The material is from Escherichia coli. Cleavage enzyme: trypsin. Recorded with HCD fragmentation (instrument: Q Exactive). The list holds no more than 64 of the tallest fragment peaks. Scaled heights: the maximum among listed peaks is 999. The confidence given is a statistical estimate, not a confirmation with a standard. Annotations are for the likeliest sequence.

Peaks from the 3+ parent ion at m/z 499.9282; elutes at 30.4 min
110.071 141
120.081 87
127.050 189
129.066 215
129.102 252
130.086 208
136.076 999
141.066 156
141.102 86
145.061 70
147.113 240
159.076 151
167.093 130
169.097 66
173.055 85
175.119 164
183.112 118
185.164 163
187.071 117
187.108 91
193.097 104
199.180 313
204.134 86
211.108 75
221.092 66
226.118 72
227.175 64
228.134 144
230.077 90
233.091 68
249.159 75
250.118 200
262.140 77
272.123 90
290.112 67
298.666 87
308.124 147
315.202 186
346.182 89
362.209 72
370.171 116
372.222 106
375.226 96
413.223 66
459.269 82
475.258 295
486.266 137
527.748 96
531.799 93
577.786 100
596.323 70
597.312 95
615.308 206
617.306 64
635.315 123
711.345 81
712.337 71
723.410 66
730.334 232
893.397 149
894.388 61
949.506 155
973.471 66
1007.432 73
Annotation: 147.113 y1; 315.202 y3; 723.410 y6; 362.209 y6++; 949.506 y8; 475.258 y8++; 531.799 y9++; 129.066 b2; 129.102 y1-H2O; 130.086 y1-NH3; 290.112 internal SGY-H2O; 308.124 internal SGY; 635.315 internal PEH[Carbamidomethyl]TL; 110.071 imm(H); 136.076 imm(Y)
Match: GASGYLPEH[Carbamidomethyl]TLPAK - less likely, 35%